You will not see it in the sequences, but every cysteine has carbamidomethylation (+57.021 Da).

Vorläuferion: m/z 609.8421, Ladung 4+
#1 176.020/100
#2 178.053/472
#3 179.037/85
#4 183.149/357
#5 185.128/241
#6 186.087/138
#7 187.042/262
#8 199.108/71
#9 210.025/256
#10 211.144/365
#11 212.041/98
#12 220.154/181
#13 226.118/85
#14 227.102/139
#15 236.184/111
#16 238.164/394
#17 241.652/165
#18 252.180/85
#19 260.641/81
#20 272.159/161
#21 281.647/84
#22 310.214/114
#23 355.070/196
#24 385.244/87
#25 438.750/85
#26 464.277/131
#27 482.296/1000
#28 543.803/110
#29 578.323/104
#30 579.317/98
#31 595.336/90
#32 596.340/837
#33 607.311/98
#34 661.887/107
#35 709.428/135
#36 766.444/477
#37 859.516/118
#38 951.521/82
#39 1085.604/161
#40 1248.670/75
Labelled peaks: 183.15 = internal-PI-CO, 185.13 = y1, 186.09 = internal-GQ, 199.11 = internal-PE-CO, 211.14 = internal-PI, 220.15 = b2-H2O, 226.12 = internal-PQ, 227.10 = internal-PE, 236.18 = internal-VK[Label:13C(6)15N(2)], 238.16 = b2, 241.65 = y4²⁺, 272.16 = y2, 310.21 = internal-PIV, 385.24 = y3, 438.75 = y8-H2O²⁺, 482.30 = y4, 579.32 = y5-NH3, 596.34 = y5, 661.89 = b12²⁺, 709.43 = y6, 766.44 = y7, 951.52 = y9
Possible sequences:
  TK[Label:13C(6)15N(2)]PIVK[Label:13C(6)15N(2)]PQTSPEYGQGINPISR[Label:13C(6)15N(4)]: 90%
Calculated monoisotopic mass: 2435.3383 Da
Mass error: +0.4 ppm
Bonds covered: 10 of 21
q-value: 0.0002
Source protein: Double-stranded RNA-binding protein Staufen homolog 1 (STAU1, O95793)
Precursor neutral mass: 2435.339 Da

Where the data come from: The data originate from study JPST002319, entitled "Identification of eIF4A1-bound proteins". Material from Homo sapiens was analysed. Experimental condition: strain: HEK293; material: cells; extract: streptavidin pulldown; silac mix: light naive cells vs heavy SBP-tagged eIF4A1-expressing cells. Proteins were cut into peptides with trypsin. Acquired on Q Exactive.